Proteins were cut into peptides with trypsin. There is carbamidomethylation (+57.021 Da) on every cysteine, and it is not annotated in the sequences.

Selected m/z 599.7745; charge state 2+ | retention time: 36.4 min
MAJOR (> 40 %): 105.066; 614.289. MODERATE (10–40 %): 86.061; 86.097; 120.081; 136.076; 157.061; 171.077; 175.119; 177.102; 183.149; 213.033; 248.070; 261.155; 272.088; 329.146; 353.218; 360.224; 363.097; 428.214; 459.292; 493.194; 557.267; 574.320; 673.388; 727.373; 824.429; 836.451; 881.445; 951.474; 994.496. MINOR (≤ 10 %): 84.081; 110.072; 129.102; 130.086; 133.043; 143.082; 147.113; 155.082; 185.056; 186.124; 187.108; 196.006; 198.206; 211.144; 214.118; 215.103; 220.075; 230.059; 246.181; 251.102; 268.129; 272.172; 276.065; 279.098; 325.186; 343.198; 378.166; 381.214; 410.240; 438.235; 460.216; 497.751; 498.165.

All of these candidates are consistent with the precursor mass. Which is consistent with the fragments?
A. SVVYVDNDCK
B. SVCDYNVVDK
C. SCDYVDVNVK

The answer is SCDYVDVNVK, option C. Counting the matched b and y ions gives 2 for A, 3 for B and 10 for C.

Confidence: 0.99
Ion assignments: {"y8": 951.47, "y5": 574.32, "b3": 363.10, "y6": 673.39, "y3": 360.22, "y7": 836.45, "y4": 459.29, "b2": 248.07, "imm. Y": 136.08, "internal-DYVD": 493.19, "internal-DVN": 329.15, "internal-VDVN": 428.21, "y1": 147.11, "imm. K-NH3": 84.08, "internal-DYV": 378.17, "a2": 220.08, "y3-NH3": 343.20, "y2": 246.18, "y1-H2O": 129.10, "y1-NH3": 130.09, "imm. C(cam)": 133.04, "b2-H2O": 230.06}